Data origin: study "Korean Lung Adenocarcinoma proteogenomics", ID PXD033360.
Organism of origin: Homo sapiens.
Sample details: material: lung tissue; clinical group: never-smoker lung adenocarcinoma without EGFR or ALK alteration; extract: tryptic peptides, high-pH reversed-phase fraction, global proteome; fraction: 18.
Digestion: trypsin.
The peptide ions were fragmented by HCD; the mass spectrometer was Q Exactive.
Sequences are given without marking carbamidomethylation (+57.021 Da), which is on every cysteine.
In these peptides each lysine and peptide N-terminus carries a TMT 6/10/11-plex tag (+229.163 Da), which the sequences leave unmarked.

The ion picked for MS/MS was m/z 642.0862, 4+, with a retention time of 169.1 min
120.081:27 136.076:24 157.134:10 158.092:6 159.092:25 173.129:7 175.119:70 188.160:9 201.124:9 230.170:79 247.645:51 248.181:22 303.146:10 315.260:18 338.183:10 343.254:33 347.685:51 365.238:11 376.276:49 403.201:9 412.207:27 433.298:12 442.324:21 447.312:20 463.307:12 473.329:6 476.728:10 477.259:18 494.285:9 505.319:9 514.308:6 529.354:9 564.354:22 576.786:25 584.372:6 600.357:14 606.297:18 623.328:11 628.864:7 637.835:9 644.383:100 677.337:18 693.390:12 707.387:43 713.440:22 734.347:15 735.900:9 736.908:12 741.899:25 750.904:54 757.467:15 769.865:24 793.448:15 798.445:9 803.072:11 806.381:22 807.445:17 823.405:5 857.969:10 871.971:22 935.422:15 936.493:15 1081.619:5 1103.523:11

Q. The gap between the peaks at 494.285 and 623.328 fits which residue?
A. The gap is 129.043, which matches glutamate (E), residue mass 129.043.

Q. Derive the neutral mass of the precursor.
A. A neutral mass of 2564.316 Da follows from (m/z − 1.00728) × 4.

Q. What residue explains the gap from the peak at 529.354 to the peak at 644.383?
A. The spacing of 115.029 matches aspartate (D), whose residue mass is 115.027.

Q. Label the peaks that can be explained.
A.
136.076: imm. Y
158.092: y1-NH3
159.092: imm. W
173.129: int(SL-CO)
175.119: y1
201.124: int(SL)
230.170: cleaved tag
247.645: y3++
315.260: a1
343.254: b1
347.685: y5++
403.201: y6-H2O++
412.207: y6++
442.324: b2
476.728: y7++
477.259: y3-NH3
494.285: y3
514.308: b7++
529.354: b3
576.786: y9++
606.297: y4-NH3
623.328: y4
637.835: p-NH3++++
644.383: b4
677.337: y5-NH3
707.387: b10++
734.347: y11++
741.899: b11-H2O++
750.904: b11++
757.467: b5
769.865: y12++
798.445: b12-H2O++
806.381: y6-NH3
807.445: b12++
823.405: y6
871.971: b13++
935.422: y7-NH3
936.493: b14++
1081.619: b8-NH3
1103.523: y18-NH3++

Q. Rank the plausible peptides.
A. LVSDINRAWESLEEAEYRR, probability 99%